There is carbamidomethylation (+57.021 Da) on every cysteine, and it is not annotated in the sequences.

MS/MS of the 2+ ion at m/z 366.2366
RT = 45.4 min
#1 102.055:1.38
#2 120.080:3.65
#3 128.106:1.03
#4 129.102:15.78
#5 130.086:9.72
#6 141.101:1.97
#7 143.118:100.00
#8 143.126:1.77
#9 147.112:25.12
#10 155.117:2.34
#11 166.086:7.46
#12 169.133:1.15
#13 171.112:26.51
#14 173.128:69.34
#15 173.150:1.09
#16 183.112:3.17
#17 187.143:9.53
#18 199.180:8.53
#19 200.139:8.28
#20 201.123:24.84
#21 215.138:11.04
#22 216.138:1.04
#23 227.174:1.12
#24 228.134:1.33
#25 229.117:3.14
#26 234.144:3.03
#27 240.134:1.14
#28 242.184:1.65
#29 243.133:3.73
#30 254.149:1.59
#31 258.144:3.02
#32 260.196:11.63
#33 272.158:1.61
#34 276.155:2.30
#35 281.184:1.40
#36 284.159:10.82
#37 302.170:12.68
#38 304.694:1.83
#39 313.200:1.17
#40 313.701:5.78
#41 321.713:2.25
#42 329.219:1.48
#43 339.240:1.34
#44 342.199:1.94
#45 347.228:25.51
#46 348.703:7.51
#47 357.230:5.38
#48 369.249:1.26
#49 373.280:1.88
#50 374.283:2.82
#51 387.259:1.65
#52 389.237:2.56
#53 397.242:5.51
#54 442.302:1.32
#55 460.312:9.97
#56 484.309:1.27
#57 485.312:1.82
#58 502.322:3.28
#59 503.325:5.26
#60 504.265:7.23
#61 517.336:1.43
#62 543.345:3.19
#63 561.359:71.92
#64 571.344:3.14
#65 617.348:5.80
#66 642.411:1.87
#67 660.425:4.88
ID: AVTLSLK, probability 99%
Modifications: none
Elemental formula: C33H62N8O10
Precursor error: -0.3 ppm
Explained intensity: 79%
Backbone bonds with an ion: 6 of 6
Neutral mass: 730.459 Da
Peak identities: 129.102 (y1-H2O), 130.086 (y1-NH3), 143.118 (a2), 147.112 (y1), 171.112 (b2), 173.128 (internal VT-CO), 183.112 (internal VT-H2O), 187.143 (internal TL-CO), 201.123 (internal VT), 215.138 (internal TL), 242.184 (y2-H2O), 254.149 (b3-H2O), 260.196 (y2), 272.158 (b3), 281.184 (y5^2), 284.159 (internal TLS-H2O), 302.170 (internal TLS), 321.713 (y6-H2O^2), 329.219 (y3-H2O), 347.228 (y3), 357.230 (p-H2O^2), 442.302 (y4-H2O), 460.312 (y4), 543.345 (y5-H2O), 561.359 (y5), 642.411 (y6-H2O), 660.425 (y6)

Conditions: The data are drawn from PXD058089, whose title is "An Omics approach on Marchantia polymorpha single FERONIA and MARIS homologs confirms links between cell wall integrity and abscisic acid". Sample species: Marchantia polymorpha. Recorded for this sample: run type: fraction series; material: thallus with rhizoids; pooled conditions: Tak-1, Tak-2, Mpfer-1, Mpmri-1; extract: strong cation exchange fractionation; fraction: SCX fraction 5. Cleaved with trypsin. Spectra were recorded on Q Exactive Plus using HCD fragmentation.